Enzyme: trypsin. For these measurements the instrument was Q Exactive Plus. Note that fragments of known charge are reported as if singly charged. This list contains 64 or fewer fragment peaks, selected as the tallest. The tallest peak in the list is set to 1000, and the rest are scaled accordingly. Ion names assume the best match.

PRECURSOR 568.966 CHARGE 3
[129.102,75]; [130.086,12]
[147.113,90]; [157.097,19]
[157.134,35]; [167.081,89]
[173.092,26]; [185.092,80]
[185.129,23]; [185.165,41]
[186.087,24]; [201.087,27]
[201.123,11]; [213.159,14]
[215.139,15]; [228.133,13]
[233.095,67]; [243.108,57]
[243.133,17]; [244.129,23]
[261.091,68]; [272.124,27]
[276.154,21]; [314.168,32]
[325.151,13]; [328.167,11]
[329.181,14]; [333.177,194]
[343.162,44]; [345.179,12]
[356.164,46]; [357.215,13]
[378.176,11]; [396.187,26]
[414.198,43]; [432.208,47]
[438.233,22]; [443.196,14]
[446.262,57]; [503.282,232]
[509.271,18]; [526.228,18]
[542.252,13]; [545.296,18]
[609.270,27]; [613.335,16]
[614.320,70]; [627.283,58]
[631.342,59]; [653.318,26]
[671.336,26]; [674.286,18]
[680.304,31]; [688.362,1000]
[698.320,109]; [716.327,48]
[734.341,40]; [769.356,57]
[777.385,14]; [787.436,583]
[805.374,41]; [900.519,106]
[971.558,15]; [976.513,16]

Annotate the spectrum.
y1 at 147.113, y2 at 276.154, y3 at 333.177, y4 at 446.262, y5 at 503.282, y6 at 631.342, y7 at 688.362, y8 at 787.436, y9 at 900.519, y10 at 971.558, b2 at 261.091, b7 at 734.341, b8 at 805.374, y1-H2O at 129.102, y1-NH3 at 130.086, y6-H2O at 613.335, y6-NH3 at 614.320, y7-NH3 at 671.336, b3-H2O at 356.164, b4-H2O at 443.196, b7-H2O at 716.327, a2 at 233.095, a8 at 777.385, internal VG at 157.097, internal AI-CO at 157.134, internal TA at 173.092, internal AI at 185.129, internal IV-CO at 185.165, internal GQ at 186.087, internal LS at 201.123, internal IV at 213.159, internal GLG at 228.133, internal GQG at 243.108, internal TAA at 244.129, internal TTAA at 345.179, internal TAAI at 357.215

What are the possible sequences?
EMLSTTAAIVGQGLGEK
Confidence: 99%

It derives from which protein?
Dihydroxy-acid dehydratase (ilvD, A0A060HN71), residues 446 to 462.